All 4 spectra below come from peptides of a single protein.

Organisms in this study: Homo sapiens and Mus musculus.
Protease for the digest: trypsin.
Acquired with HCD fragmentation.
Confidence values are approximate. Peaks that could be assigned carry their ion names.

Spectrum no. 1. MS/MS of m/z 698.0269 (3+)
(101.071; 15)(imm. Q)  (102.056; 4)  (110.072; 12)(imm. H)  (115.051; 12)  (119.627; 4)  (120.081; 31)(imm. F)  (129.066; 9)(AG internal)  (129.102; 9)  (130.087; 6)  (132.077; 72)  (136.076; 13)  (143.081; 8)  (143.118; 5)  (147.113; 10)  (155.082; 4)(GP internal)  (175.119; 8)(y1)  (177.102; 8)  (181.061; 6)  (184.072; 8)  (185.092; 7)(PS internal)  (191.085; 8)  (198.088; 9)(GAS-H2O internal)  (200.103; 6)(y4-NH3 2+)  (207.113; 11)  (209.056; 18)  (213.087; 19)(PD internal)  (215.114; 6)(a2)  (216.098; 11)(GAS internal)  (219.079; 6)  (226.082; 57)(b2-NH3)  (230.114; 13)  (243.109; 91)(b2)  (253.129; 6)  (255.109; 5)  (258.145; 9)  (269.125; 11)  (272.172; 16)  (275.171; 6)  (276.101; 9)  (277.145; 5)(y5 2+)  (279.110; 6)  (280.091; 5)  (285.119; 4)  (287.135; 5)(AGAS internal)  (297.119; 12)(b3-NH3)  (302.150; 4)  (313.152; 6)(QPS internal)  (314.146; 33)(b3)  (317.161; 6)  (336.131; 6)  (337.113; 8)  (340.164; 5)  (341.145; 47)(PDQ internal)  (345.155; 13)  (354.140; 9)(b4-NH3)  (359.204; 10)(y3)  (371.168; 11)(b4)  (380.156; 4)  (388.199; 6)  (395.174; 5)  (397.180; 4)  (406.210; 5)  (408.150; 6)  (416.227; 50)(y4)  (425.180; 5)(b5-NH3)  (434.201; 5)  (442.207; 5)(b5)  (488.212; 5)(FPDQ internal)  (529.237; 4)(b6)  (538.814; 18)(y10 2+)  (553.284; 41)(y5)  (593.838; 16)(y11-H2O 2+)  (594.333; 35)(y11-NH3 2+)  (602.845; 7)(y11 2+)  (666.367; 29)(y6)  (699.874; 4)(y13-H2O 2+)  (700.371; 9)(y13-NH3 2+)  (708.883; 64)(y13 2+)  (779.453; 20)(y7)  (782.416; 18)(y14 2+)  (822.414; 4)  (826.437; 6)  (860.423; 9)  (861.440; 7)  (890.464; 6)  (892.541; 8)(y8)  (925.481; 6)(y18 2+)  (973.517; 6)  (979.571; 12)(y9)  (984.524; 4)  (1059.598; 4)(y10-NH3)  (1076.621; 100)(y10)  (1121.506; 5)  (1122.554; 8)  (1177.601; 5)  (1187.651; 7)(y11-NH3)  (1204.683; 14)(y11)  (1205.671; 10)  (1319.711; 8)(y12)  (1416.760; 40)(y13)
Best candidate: NQAGASFPDQPSLLLHGPSR
Estimated probability: 0.99

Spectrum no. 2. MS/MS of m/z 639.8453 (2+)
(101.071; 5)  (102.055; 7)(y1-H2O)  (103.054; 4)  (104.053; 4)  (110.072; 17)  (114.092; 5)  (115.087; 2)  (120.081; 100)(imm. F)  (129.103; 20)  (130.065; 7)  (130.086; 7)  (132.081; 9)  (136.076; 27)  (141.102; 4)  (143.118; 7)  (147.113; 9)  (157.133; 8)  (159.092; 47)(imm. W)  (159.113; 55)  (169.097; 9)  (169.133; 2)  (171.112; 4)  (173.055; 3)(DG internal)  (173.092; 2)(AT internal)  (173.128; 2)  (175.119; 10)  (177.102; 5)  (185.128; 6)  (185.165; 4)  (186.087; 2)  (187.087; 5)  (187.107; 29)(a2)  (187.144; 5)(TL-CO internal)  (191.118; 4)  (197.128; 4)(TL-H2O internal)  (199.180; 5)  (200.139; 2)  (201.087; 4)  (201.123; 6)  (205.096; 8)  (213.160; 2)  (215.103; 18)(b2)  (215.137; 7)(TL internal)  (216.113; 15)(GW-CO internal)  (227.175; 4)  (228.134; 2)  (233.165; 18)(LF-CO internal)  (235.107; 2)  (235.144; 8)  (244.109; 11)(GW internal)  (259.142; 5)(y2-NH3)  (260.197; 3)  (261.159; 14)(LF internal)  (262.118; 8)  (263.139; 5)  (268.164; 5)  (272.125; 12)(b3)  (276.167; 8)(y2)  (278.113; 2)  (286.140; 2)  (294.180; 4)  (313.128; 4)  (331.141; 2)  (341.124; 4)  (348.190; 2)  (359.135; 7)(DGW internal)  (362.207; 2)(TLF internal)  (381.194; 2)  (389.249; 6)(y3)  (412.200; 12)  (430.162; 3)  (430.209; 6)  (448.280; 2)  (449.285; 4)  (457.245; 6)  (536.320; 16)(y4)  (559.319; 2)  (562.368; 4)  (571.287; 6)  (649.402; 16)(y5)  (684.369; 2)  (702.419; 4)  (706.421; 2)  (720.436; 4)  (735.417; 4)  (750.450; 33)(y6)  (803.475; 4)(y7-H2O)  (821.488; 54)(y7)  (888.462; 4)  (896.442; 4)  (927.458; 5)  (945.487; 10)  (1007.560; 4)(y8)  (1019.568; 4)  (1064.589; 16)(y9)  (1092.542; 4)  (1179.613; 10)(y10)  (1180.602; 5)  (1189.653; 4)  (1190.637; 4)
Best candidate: VDGWATLFLRT
Estimated probability: 0.99

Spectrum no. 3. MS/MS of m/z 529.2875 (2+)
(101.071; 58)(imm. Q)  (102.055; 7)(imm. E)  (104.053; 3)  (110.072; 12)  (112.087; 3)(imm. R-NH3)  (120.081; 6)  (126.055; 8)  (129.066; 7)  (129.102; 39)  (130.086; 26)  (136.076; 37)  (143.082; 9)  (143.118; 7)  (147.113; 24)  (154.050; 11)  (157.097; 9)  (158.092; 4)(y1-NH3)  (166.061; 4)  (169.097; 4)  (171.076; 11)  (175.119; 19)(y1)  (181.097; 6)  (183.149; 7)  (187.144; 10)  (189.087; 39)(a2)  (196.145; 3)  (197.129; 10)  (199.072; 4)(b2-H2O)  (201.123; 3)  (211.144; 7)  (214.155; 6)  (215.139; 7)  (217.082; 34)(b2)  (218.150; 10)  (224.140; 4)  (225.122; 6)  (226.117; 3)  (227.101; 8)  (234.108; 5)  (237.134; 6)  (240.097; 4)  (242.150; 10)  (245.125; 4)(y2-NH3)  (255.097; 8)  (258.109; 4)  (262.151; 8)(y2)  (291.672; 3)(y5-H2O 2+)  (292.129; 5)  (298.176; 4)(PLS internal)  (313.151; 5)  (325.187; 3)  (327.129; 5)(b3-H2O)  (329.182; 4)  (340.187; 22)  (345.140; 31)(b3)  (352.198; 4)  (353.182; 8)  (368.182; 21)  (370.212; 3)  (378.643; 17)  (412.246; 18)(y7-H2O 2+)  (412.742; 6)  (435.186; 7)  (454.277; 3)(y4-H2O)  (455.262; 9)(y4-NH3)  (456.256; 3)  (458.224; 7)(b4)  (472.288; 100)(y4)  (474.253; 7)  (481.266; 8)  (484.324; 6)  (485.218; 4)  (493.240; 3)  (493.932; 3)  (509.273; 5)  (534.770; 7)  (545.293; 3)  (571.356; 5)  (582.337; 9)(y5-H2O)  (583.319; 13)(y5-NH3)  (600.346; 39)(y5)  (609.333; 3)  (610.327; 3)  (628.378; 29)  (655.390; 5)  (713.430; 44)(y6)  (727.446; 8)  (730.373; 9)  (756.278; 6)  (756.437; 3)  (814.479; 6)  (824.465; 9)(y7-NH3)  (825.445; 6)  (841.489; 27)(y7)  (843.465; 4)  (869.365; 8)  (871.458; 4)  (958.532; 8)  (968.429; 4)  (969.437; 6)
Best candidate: SEQLQPLSR
Estimated probability: 0.99

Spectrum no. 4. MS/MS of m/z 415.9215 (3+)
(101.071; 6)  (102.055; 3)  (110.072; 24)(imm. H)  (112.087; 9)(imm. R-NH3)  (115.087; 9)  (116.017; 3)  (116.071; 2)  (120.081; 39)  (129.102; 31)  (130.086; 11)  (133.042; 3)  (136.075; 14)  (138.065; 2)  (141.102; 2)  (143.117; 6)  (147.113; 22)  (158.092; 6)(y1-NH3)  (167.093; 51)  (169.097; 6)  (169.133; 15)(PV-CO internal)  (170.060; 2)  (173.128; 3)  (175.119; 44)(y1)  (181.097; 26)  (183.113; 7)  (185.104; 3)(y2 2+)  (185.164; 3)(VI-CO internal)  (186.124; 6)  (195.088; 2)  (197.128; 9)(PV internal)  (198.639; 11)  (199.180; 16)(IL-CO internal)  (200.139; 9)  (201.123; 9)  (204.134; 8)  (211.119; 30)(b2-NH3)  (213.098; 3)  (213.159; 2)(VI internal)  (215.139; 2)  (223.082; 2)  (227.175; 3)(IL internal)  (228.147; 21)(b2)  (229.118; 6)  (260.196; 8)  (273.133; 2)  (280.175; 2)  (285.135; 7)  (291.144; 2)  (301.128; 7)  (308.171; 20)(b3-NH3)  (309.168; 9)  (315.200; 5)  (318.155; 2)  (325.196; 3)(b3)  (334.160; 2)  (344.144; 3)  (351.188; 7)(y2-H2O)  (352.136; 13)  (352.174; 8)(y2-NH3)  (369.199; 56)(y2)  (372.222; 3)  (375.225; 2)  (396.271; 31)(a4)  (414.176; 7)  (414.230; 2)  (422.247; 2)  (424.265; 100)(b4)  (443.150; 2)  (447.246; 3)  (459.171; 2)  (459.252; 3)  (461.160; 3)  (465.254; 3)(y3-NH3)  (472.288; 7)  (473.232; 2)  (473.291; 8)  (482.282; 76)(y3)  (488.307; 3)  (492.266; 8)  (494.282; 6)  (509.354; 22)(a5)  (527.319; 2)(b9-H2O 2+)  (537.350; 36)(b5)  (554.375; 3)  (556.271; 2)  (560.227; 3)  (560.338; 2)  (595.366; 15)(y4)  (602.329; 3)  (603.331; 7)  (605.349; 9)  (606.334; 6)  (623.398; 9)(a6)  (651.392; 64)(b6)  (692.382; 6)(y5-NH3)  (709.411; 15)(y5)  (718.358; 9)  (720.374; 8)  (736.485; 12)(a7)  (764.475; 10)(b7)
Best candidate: ARPVINILH(cam)R
Estimated probability: 0.90

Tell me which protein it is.
Integrin alpha-3 (Itga3, Q62470, Mus musculus).

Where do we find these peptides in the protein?
NQAGASFPDQPSLLLHGPSR (348-367), ARPVINILHR (463-472), SEQLQPLSR (634-642), VDGWATLFLRT (952-962).

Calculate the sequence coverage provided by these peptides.
They cover 5% of the protein, 50 of its 1053 residues.